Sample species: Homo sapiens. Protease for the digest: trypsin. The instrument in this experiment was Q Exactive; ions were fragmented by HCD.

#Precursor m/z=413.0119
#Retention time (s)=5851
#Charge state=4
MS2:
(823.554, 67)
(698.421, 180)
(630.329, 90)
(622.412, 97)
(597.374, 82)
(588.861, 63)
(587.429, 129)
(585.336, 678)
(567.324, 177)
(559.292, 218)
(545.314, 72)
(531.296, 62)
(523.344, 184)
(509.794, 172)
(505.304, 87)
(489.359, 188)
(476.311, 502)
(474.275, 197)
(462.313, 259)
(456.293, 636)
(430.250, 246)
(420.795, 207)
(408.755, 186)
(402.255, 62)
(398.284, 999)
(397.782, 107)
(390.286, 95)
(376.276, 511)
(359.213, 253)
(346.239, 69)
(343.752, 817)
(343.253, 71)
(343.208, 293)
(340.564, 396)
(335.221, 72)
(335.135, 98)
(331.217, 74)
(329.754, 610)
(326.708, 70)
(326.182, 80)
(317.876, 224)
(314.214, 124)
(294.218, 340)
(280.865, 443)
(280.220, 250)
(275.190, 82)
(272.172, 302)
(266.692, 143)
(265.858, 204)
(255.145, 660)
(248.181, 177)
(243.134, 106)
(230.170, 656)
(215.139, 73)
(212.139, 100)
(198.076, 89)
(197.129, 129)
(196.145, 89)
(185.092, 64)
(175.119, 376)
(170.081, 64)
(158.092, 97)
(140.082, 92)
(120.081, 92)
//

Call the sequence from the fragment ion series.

For precursor m/z 413.0119 and charge 4+: neutral mass 1648.018 Da.

Start at 19.018 (water plus a proton) and follow the y series from the C-terminus:
y1 175.119: +156.101 = R
y2 272.172: +97.053 = P
y3 343.208: +71.036 = A
y4 456.293: +113.085 = L/I
y5 585.336: +129.043 = E
y6 698.421: +113.085 = L/I
Last y ion to whole peptide (MH+): 950.60 = residues not identified by this step

Reading the b ions from the N-terminus, with a proton (1.007) as the start:
b1 587.429: +586.422 = K(+229.16) with the terminal +229.16
b3 823.554: +236.125 = a gap consistent with H + V

Across the two ladders, b 823.554 to the complement of y 698.421: 128.06 = Q

What the steps support is [TMT6plex]-K[TMT6plex][236.125]QLELAPR; they leave the rest open. L is written for L/I.

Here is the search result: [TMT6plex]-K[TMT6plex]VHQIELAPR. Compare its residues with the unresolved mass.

236.125 = VH (calculated 236.127)
The peptide's calculated mass is 1648.019 Da.

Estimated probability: 99%
Fragment ions: 158.092: y1-NH3, 175.119: y1, 215.139: int(IE-CO), 230.170: whole tag, 243.134: int(IE), 255.145: y2-NH3, 272.172: y2, 275.190: b3(3+), 294.218: b1(2+), 317.876: b4(3+), 326.182: y3-NH3, 343.208: y3, 343.752: b2(2+), 408.755: parent-NH3(4+), 456.293: y4, 476.311: b4(2+), 567.324: y5-H2O, 585.336: y5, 587.429: b1, 588.861: b6-NH3(2+), 597.374: b6(2+), 698.421: y6, 823.554: b3